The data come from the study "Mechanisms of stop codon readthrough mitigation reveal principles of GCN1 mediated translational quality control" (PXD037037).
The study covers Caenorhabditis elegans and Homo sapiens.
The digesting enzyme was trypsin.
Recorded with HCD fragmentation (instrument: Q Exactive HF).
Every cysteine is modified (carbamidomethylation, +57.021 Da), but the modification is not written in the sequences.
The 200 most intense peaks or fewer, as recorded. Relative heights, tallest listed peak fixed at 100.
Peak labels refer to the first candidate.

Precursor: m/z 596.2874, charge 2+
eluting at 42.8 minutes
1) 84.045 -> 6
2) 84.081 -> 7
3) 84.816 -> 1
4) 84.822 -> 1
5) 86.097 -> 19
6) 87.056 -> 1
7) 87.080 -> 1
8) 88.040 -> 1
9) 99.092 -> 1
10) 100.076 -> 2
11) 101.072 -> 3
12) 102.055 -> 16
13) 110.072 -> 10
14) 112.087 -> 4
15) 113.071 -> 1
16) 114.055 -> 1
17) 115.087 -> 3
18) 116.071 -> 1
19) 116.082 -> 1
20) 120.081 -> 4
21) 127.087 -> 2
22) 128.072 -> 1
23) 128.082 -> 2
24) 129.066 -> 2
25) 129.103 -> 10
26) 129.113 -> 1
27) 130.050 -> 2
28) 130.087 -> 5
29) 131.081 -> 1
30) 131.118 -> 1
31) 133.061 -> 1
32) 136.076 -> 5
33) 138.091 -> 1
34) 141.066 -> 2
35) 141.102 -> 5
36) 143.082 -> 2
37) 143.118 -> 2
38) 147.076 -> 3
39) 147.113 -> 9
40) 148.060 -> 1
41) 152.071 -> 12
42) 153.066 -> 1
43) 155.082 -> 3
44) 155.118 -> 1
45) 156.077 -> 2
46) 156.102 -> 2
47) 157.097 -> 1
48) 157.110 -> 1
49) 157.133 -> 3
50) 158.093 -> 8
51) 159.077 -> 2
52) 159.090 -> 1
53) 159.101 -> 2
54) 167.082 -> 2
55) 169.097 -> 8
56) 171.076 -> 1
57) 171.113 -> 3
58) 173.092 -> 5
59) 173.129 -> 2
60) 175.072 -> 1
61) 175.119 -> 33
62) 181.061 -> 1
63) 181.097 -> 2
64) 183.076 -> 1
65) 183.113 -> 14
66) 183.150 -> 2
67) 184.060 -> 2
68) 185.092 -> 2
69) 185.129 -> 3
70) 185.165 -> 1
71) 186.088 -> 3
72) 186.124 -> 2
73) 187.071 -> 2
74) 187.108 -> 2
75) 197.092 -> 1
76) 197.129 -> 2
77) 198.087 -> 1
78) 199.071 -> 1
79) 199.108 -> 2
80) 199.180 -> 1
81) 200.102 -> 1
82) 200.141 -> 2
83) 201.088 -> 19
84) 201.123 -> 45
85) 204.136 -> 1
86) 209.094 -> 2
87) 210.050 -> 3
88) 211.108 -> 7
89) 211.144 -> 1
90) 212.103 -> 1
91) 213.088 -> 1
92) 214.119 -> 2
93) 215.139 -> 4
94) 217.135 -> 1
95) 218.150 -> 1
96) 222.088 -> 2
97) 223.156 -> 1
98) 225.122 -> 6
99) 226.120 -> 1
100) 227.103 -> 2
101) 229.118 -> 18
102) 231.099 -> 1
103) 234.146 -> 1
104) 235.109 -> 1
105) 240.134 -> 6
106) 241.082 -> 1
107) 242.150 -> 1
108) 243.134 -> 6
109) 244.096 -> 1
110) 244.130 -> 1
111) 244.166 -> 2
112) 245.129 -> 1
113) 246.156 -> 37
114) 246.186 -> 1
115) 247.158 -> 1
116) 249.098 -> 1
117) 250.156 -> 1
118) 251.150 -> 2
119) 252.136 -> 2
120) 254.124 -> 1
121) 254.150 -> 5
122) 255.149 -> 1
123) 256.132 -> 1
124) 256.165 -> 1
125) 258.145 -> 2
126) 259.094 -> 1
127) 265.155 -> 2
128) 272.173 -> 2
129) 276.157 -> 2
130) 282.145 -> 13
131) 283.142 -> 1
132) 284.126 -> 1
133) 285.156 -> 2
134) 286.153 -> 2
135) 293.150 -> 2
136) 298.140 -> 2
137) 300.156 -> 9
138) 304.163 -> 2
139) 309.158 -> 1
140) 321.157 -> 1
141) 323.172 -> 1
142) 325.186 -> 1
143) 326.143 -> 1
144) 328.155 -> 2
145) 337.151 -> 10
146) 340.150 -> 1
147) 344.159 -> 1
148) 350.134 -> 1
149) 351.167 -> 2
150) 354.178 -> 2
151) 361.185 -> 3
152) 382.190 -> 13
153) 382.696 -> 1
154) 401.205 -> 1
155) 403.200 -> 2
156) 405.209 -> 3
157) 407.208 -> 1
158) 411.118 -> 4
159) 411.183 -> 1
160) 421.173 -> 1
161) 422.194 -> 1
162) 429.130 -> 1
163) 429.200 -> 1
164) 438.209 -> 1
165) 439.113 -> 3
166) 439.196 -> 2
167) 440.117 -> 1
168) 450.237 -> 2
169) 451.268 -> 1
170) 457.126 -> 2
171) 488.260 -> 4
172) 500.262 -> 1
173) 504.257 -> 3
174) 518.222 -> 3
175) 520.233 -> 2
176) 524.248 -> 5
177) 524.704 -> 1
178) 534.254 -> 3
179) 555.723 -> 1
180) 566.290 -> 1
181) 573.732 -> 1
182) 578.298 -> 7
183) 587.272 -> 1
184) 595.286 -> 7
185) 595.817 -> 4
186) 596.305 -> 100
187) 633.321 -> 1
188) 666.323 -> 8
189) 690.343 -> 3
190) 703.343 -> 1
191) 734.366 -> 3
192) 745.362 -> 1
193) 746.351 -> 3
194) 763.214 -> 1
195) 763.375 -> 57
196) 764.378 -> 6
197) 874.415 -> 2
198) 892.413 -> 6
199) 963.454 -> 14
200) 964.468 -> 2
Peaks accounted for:
| m/z | ion |
|---|---|
| 84.045 | imm. E-H2O |
| 88.040 | imm. D |
| 102.055 | a1 |
| 112.087 | imm. R-NH3 |
| 115.087 | int(AA-CO) |
| 129.113 | imm. R |
| 136.076 | imm. Y |
| 141.102 | int(PA-CO) |
| 143.082 | int(AA) |
| 143.118 | int(VA-CO) |
| 157.110 | y1-H2O |
| 158.093 | y1-NH3 |
| 159.077 | int(DA-CO) |
| 169.097 | int(PA) |
| 171.113 | int(VA) |
| 173.092 | int(AE-CO) |
| 175.119 | y1 |
| 183.076 | int(AE-H2O) |
| 187.071 | int(DA) |
| 199.108 | int(EP-CO) |
| 201.088 | int(AE) |
| 201.123 | a2 |
| 209.094 | int(EP-H2O) |
| 211.108 | b2-H2O |
| 227.103 | int(EP) |
| 229.118 | b2 |
| 235.109 | int(AY) |
| 240.134 | int(PAA) |
| 246.156 | y2 |
| 247.158 | y2 isotope |
| 282.145 | b3-H2O |
| 298.140 | int(AEP) |
| 300.156 | b3 |
| 344.159 | y3-NH3 |
| 350.134 | int(AYD) |
| 361.185 | y3 |
| 382.190 | y7^2+ |
| 382.696 | y7^2+ isotope |
| 401.205 | a4 |
| 403.200 | int(PAAY) |
| 411.183 | b4-H2O |
| 421.173 | int(AAYD) |
| 429.200 | b4 |
| 518.222 | int(PAAYD) |
| 524.248 | y4 |
| 666.323 | y6 |
| 745.362 | y7-H2O |
| 746.351 | y7-NH3 |
| 763.375 | y7 |
| 764.378 | y7 isotope |
| 874.415 | y8-H2O |
| 892.413 | y8 |
| 963.454 | y9 |
Best match: EVAEPAAYDAR (confidence 99%)
Modified residues: none | Molecular formula: C51H78N14O19 | Precursor mass error: +2.9 ppm | Bond coverage: 8 of 10 | From protein: Integral membrane protein (spe-46, Q9XW44) | Location: 46-56 | Measured neutral mass: 1190.560 Da